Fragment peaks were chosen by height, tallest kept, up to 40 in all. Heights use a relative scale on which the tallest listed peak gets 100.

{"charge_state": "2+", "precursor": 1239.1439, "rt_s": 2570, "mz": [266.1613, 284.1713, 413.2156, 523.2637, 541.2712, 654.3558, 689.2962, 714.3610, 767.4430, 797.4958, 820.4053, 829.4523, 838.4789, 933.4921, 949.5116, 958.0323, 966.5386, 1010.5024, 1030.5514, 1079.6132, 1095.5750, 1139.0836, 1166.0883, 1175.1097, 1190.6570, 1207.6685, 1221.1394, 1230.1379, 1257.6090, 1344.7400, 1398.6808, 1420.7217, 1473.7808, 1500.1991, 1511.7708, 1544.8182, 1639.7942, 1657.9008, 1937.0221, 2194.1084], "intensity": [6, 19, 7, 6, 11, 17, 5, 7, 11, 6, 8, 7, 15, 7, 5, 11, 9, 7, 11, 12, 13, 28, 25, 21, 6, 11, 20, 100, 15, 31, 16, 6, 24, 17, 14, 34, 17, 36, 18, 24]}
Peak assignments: 266.1613 y2-H2O+, 284.1713 y2+, 413.2156 y3+, 523.2637 y4-H2O+, 541.2712 y4+, 654.3558 y5+, 689.2962 b8-H2O+, 767.4430 y6+, 820.4053 b16++, 829.4523 y14++, 838.4789 y7+, 949.5116 y8-NH3+, 958.0323 y17++, 966.5386 y8+, 1079.6132 y9+, 1095.5750 y20++, 1139.0836 y21++, 1166.0883 b22++, 1190.6570 y10-NH3+, 1207.6685 y10+, 1230.1379 prec-H2O++, 1344.7400 y11+, 1398.6808 b14+, 1473.7808 y12+, 1511.7708 b15+, 1544.8182 y13+, 1639.7942 b16+, 1657.9008 y14+, 1937.0221 b19+, 2194.1084 b21+
Proposed sequence: LSSMGSSGILAEHQLQALLQEHK - 99%
PTMs: none; Chemical formula: C106H177N31O35S; Calculated monoisotopic mass: 2476.2744 Da; Share of listed intensity explained: 82%; Backbone bonds with an ion: 17 of 22; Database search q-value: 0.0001; Residues the ladder does not order: L1-S2, M4-S6, S7-I9

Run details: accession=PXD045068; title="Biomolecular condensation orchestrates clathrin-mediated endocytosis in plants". Species: Arabidopsis thaliana. Experimental condition: strain: PSB-D; material: cell suspension culture. The digesting enzyme was trypsin. The experiment used Q Exactive as its mass spectrometer.